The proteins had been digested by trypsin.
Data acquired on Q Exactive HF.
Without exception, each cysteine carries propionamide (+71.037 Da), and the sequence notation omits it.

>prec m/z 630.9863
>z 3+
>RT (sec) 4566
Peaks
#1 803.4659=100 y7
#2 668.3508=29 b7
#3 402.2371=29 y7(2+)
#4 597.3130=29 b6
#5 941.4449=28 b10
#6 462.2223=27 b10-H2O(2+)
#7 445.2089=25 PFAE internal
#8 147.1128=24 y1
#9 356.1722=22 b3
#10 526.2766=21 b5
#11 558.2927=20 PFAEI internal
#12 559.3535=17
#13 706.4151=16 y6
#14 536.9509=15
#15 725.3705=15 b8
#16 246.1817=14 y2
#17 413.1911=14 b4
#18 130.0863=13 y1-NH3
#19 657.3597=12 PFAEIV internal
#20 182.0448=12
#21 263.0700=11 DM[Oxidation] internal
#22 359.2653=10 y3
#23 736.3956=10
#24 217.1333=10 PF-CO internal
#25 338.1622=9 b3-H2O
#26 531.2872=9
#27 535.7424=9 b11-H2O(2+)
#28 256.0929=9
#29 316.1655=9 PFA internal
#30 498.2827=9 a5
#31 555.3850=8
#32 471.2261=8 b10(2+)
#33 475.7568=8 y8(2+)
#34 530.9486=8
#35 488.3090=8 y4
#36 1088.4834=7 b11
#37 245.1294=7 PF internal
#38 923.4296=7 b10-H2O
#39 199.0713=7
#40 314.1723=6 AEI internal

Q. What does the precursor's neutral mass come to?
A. First m/z − 1.00728, then × 3: 1889.937 Da.

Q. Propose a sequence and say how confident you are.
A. AFHGLAAGTDM[Oxidation]PFAEIVK [99%]

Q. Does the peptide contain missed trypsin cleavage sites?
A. Count: 0.

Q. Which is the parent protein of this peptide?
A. Xylulose kinase (XYLB, A0ABI0NLG3), residues 477 to 494.

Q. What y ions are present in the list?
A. y1, y2, y3, y4, y6, y7 and y8.